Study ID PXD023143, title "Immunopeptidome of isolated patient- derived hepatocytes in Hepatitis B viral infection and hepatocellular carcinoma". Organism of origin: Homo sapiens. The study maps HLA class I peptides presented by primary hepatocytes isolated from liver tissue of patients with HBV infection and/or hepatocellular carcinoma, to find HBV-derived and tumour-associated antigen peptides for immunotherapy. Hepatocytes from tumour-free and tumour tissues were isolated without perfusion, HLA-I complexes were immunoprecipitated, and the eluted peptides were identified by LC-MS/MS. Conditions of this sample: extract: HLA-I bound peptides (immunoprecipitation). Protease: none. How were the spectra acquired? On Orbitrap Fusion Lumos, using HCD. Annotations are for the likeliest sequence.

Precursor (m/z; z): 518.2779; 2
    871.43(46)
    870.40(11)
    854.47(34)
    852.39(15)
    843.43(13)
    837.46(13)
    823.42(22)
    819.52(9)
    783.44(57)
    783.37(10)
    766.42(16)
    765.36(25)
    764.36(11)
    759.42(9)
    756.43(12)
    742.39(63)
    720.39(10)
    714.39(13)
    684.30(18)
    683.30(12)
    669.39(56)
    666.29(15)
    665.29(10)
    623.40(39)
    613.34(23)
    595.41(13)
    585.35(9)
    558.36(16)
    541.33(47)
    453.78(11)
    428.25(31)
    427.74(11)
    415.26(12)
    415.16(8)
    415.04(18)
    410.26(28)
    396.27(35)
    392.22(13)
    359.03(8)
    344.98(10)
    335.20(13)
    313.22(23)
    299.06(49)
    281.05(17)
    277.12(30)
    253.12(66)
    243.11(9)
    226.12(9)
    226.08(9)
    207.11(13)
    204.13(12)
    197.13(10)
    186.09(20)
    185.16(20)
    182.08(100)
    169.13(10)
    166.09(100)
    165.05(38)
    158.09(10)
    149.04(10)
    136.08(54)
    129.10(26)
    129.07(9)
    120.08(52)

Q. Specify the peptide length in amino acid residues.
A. 9 amino acid residues.

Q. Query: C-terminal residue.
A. Tyrosine, i.e. Y.

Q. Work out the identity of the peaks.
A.
182.08 y1 +Y
253.12 y2 +A
313.22 b3 +KAI
428.25 b4 +D
541.33 b5 +I
669.39 b6 +Q
335.20 b6^2
783.44 b7 +N
392.22 b7^2
854.47 b8 +A
427.74 b8^2
766.42 b7-17
136.08 immonium Y

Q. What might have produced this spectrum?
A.
1. KAIDIQNAY (prob. 99%)